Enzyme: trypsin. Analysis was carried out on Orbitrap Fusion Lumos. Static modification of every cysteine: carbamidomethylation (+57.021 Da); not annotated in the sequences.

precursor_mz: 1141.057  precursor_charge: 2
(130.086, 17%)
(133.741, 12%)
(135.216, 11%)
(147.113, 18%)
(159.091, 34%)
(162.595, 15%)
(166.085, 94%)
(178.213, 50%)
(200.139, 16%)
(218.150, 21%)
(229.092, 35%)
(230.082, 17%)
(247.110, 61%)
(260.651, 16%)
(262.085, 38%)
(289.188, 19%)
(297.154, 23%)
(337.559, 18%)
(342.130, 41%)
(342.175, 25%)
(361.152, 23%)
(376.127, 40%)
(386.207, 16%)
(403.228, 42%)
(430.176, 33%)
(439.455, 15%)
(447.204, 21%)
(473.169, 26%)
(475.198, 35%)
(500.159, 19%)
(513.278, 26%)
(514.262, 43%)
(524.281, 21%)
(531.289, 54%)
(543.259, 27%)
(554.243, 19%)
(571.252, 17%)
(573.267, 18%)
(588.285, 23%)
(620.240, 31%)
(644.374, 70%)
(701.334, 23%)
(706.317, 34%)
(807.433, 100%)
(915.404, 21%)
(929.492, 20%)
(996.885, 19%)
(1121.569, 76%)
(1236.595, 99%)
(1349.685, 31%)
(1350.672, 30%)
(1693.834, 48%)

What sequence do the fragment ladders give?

In neutral form, the 2+ precursor at m/z 1141.057 has a mass of 2280.099 Da.

Here is the y series, read from the C-terminus and starting from water plus a proton (19.018):
y1 147.113: +128.095 = K
y2 218.150: +71.037 = A
y3 289.188: +71.038 = A
y4 403.228: +114.040 = N
y5 531.289: +128.061 = Q
y6 644.374: +113.085 = L/I
y7 807.433: +163.059 = Y
y9 1121.569: +314.136 = possibly Q + W (order not shown)
y10 1236.595: +115.026 = D
y11 1349.685: +113.090 = L/I
y? 1693.834: +344.149 = an unassigned stretch
Delta mass, final y ion to intact peptide (MH+): 587.27 = an unassigned stretch

The b ions, taken from the N-terminus, build up from a proton (1.007):
b2 247.110: +246.103 = possibly M(+15.99) + V (order not shown)
b3 361.152: +114.042 = N
b4 475.198: +114.046 = N
b5 588.285: +113.087 = L/I

Putting the steps together: {246.103}NNL{344.149}LD{314.136}YLQNAAK. This is not a full sequence. L is written for L/I.

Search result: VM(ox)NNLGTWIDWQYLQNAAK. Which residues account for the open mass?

VM(ox) accounts for the 246.103 gap (calc. 246.104).
GTW accounts for the 344.149 gap (calc. 344.148).
WQ accounts for the 314.136 gap (calc. 314.138).
The whole peptide comes to 2280.100 Da, against 2280.099 measured.

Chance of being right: 99%
Fragment annotation: 807.433 [y7], 1236.595 [y10], 1121.569 [y9], 644.374 [y6], 247.110 [b2], 531.289 [y5], 1693.834 [y14], 514.262 [y5-NH3], 403.228 [y4], 376.127 [internal-M(ox)NN], 262.085 [internal-M(ox)N], 229.092 [internal-NN], 475.198 [b4], 159.091 [immonium W], 1349.685 [y11], 543.259 [internal-IDWQ], 342.175 [internal-NNL], 361.152 [b3], 588.285 [b5], 297.154 [b3-CH4SO], 915.404 [b8-NH3], 447.204 [a4], 524.281 [b5-CH4SO], 218.150 [y2], 289.188 [y3], 147.113 [y1], 571.252 [b5-NH3], 130.086 [y1-NH3], 386.207 [y4-NH3], 200.139 [y2-H2O]